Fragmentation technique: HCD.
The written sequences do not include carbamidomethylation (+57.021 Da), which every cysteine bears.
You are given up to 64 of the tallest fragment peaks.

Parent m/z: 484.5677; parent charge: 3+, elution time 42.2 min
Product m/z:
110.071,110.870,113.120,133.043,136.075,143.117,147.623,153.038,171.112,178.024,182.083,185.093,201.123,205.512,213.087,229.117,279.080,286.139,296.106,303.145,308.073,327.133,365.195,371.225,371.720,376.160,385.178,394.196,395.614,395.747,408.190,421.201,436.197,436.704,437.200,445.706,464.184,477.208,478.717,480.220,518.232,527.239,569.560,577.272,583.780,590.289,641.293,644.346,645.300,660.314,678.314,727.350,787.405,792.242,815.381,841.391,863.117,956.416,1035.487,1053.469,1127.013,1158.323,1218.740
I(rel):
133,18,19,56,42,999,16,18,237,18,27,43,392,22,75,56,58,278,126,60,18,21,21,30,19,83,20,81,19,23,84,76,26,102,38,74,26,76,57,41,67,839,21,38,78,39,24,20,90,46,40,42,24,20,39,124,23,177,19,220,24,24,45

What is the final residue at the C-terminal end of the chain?
The residue is tyrosine (Y).

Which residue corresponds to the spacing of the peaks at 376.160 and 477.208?
The difference is 101.048, which corresponds to threonine (T), residue mass 101.048.

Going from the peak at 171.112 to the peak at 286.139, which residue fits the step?
Delta = 115.027; match: aspartate (D) (residue mass 115.027).

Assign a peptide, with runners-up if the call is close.
GLDLPDGGHLTHGY, 0.99

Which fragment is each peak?
110.071 immonium H, 136.075 immonium Y, 143.117 a2, 171.112 b2, 182.083 y1, 185.093 internal PD-CO, 201.123 internal LD-CO, 213.087 internal PD, 229.117 internal LD, 286.139 b3, 376.160 y3, 421.201 y8^2, 464.184 internal PDGGH, 477.208 y4, 478.717 y9^2, 518.232 y10-H2O^2, 527.239 y10^2, 577.272 internal PDGGHL, 583.780 y11^2, 590.289 y5, 641.293 y12^2, 727.350 y6, 841.391 y8, 956.416 y9, 1053.469 y10

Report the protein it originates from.
Serine hydroxymethyltransferase, mitochondrial (SHMT2, P34897), residues 163 to 176.